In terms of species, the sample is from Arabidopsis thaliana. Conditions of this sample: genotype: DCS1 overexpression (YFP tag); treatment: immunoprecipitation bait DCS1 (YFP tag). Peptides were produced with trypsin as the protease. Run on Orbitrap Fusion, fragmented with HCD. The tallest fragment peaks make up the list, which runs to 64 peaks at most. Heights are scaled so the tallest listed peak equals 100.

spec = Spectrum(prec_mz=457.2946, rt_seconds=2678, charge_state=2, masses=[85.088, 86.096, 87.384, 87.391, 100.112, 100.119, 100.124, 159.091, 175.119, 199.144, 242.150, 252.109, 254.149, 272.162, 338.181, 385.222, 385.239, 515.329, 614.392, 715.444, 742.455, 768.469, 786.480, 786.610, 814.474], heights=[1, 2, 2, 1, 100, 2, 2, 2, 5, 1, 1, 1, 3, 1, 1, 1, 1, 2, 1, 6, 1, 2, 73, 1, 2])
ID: SLVVINLR
Estimated confidence: strong
Elemental formula: C41H76N12O11 | Theoretical neutral mass: 912.5757 Da | Precursor mass error: -1.1 ppm | Cleavages seen: 3 of 7 | Taxon: Arabidopsis thaliana
Ion assignments: y1 = 175.119, y4 = 515.329, y5 = 614.392, y3-NH3 = 385.222, Imm-L/I = 86.096